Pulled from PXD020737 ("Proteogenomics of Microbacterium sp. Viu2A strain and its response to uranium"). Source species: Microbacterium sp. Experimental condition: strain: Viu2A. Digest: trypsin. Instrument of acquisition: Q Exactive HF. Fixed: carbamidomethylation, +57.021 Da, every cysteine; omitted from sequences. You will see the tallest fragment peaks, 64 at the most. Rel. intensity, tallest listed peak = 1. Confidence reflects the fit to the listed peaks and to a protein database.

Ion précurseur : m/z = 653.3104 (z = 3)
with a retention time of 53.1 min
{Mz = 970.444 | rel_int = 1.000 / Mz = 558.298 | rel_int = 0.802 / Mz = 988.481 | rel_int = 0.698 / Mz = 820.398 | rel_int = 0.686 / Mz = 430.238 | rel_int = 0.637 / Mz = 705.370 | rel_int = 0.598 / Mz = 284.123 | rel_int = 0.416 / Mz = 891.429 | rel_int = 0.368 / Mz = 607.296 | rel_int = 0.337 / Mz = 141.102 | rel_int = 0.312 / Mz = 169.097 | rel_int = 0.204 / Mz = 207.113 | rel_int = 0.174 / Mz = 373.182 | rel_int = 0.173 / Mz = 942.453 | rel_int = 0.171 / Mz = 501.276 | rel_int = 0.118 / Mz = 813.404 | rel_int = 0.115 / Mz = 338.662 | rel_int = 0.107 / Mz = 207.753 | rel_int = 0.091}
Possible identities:
- SERPHSFEPADFGAPTGR, probability 0.99
Modifications: none | Calculated mass: 1956.9078 Da | Precursor mass error: +0.8 ppm | Matched intensity: 95% | Bonds covered: 9 of 17 | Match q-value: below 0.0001 | Source protein: Fe-S cluster assembly protein SufD (sufD, A0AAJ6AR92) | Protein positions: 40-57 | Stretches of unproven order: S1-R3, P4-H5, S6-E8, P15-R18
Ion assignments:
141.102: int PA-28
169.097: int PA
207.113: y4-17^2
284.123: int PAD
338.662: b6-18^2
373.182: b3
430.238: y4
501.276: y5
558.298: y6
607.296: b5
705.370: y7
820.398: y8
891.429: y9
970.444: b8
988.481: y10